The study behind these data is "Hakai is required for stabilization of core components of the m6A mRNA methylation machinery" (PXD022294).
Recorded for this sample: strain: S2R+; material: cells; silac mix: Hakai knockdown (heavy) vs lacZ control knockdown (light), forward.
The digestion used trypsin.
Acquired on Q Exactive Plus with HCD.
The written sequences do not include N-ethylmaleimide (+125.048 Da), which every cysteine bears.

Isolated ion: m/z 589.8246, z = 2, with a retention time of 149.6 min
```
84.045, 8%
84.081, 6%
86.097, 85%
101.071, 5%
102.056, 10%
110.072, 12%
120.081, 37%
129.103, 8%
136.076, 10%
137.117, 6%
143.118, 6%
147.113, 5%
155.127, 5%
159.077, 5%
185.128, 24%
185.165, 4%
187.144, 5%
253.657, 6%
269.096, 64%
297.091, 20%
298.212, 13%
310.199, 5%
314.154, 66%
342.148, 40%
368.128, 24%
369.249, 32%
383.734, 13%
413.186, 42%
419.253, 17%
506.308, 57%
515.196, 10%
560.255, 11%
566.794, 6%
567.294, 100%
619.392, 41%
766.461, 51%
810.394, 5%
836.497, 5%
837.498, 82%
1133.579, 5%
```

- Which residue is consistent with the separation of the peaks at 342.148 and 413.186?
  A gap of 71.038 fits alanine (A), residue mass 71.037.

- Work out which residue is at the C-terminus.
  The residue is arginine (R).

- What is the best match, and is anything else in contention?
  - CIAFLHALR[Label:13C(6)15N(4)], 99%

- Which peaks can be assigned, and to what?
  86.097: imm L/I
110.072: imm H
120.081: imm F
185.128: y1
253.657: y4^2
298.212: y2
310.199: y5^2
314.154: a2
342.148: b2
369.249: y3
383.734: y6^2
413.186: b3
419.253: y7^2
506.308: y4
560.255: b4
619.392: y5
766.461: y6
810.394: b6
837.498: y7